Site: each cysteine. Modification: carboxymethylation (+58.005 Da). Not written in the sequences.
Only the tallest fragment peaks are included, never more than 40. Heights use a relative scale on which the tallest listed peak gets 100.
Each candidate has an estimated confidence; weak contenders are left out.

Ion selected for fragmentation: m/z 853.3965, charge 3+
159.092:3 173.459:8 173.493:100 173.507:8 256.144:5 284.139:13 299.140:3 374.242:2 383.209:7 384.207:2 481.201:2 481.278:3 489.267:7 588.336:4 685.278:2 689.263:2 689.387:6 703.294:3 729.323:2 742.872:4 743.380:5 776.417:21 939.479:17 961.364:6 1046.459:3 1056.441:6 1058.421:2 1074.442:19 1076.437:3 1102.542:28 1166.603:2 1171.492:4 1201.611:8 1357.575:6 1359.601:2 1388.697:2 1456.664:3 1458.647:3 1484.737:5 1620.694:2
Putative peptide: SGAGIDDSPCIPWVYYSTVDQVK
Match confidence: 0.99
Molecular formula: C114H168N26O39S
Calculated monoisotopic mass: 2557.1683 Da
Error: -0.2 ppm
Matched intensity: 54%
Bonds covered: 12 of 22
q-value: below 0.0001
Stretches of unproven order: S1-S8, P9-C10, Q21-K23
Ions assigned:
| m/z | ion |
|---|---|
| 1102.542 | y9 |
| 776.417 | y7 |
| 1074.442 | b11 |
| 939.479 | y8 |
| 284.139 | int PW |
| 1201.611 | y10 |
| 383.209 | int PWV |
| 489.267 | y4 |
| 689.387 | y6 |
| 961.364 | b10 |
| 1056.441 | b11-H2O |
| 1357.575 | b13 |
| 256.144 | int PW-CO |
| 1484.737 | y12 |
| 743.380 | y12 2+ 13C |
| 588.336 | y5 |
| 1171.492 | b12 |
| 742.872 | y12 2+ |
| 703.294 | b8 |
| 159.092 | W immonium |
| 685.278 | b8-H2O |
| 374.242 | y3 |

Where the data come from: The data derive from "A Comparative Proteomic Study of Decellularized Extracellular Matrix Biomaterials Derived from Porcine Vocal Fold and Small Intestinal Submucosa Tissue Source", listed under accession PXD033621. Source organism: Sus scrofa. Experimental condition: material: vocal fold; treatment: native (not decellularized). The digesting enzyme was trypsin. Source instrument: Orbitrap Fusion.